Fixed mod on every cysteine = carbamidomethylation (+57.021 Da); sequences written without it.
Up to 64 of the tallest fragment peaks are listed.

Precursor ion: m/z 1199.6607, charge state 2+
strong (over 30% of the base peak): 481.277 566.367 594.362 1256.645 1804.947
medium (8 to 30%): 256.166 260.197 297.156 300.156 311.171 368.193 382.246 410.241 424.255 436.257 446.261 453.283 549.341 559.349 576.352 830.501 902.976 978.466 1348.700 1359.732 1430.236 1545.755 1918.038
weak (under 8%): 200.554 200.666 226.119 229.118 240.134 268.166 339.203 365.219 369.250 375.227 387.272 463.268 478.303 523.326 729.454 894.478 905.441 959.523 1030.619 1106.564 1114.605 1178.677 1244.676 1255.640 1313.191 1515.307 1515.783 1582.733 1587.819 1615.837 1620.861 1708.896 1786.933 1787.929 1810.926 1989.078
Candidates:
1. IGPAAALPSGGFSNQSITGLLADLK 99%
Modified residues: none; Molecular formula: C107H176N28O34; Calculated mass: 2397.2904 Da; Precursor mass error: +6.9 ppm; Backbone bonds with an ion: 14 of 24; Precursor neutral mass: 2397.307 Da; Order taken from the database: I1-G2, P8-S9, G10-Q15, S16-I17, G19-L20, L24-K25
Fragment assignments:
226.119  internal GPA
229.118  internal DL
240.134  internal PAA
260.197  y2
268.166  b3
297.156  internal GPAA
300.156  internal LAD
311.171  internal PAAA
339.203  b4
375.227  y3
382.246  a5
410.241  b5
424.255  internal PAAAL
446.261  y4
453.283  a6
463.268  b6-H2O
481.277  b6
559.349  y5
566.367  a7
576.352  b7-H2O
594.362  b7
729.454  y7
830.501  y8
902.976  y18^2+
959.523  y19^2+
1030.619  y10
1114.605  y23^2+
1620.861  y16
1786.933  y18-H2O
1787.929  y18-NH3
1804.947  y18
1918.038  y19
1989.078  y20
Apparently also in the isolation window: VGVIGGSGLYAIPGLDQAEELSLDTPFGRPSDVLR, charge 3, m/z 1200.31; its peaks: b3 256.166, b4 369.250, y3 387.272, y11 1244.676

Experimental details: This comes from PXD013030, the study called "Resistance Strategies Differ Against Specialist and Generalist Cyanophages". Recorded for this sample: organism: Synechococcus; treatment: cyanophage infection. Digest: trypsin. Note that the data were acquired on Q Exactive with HCD fragmentation.